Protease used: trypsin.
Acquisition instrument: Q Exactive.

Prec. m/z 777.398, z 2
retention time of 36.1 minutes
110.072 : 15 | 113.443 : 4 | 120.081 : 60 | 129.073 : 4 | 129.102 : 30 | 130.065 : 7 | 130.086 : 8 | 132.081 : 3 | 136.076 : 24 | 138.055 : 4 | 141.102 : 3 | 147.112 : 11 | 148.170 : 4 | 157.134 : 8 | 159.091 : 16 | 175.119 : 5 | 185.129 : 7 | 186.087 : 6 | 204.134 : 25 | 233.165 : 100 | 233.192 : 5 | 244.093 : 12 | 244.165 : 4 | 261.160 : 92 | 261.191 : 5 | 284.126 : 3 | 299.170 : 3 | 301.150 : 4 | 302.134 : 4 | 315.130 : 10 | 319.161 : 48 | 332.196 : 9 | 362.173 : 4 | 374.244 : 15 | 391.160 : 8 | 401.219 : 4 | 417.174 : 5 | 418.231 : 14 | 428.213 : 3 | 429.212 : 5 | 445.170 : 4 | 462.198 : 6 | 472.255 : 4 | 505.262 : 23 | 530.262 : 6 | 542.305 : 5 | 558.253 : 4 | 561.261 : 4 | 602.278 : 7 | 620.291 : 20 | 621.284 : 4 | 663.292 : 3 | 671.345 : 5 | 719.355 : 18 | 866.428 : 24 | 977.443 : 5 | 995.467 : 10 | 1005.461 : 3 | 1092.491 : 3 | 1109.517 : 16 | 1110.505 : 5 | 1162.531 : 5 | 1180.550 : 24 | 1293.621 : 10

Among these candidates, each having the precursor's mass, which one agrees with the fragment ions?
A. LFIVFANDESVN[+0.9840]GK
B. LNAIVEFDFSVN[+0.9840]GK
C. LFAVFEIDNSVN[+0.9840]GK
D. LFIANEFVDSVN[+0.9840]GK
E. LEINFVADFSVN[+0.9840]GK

LFIANEFVDSVN[+0.9840]GK, choice D. Tally of matched b and y ions: 9 for A, 6 for B, 8 for C, 14 for D and 5 for E.

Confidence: 99%
Annotation: 147.112 y1 +K; 204.134 y2 +G; 319.161 y3 +N[+0.9840]; 418.231 y4 +V; 505.262 y5 +S; 620.291 y6 +D; 719.355 y7 +V; 866.428 y8 +F; 995.467 y9 +E; 1109.517 y10 +N; 1180.550 y11 +A; 1293.621 y12 +I; 261.160 b2 +LF; 374.244 b3 +I; 129.102 y1-H2O; 130.086 y1-NH3; 301.150 y3-H2O; 302.134 y3-NH3; 602.278 y6-H2O; 1092.491 y10-NH3; 1162.531 y11-H2O; 542.305 b5-NH3; 671.345 b6-NH3; 233.165 a2; 157.134 int IA-CO; 185.129 int IA; 186.087 int AN; 244.093 int NE; 299.170 int IAN; 315.130 int ANE; 332.196 int FIA; 362.173 int FVD; 391.160 int NEF; 428.213 int IANE; 462.198 int ANEF; 120.081 Imm-F